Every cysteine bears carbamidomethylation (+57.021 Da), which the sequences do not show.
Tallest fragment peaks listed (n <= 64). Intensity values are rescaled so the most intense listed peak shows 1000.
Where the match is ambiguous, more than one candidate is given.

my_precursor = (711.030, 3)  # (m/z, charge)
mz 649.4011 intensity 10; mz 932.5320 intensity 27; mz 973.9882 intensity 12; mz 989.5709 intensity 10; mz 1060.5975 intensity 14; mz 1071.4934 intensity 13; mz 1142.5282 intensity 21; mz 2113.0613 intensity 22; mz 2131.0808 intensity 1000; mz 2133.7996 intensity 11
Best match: GKCTTDHISAAGPWLK[hydroxyisobutyryl]FR [0.35]; none of these [0.65]
Neutral mass: 2130.068 Da
What each peak is: 649.4011 -> y4 | 932.5320 -> y6 | 989.5709 -> y7 | 1060.5975 -> y8 | 1071.4934 -> b10 | 1142.5282 -> b11 | 2131.0808 -> prec

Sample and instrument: Sample: Mus musculus. Sample details: material: kidney. The protein sample was treated with trypsin for digestion. MS used: timsTOF Pro. Multiply charged fragments may be listed at their singly charged m/z, since the data were charge-deconvoluted.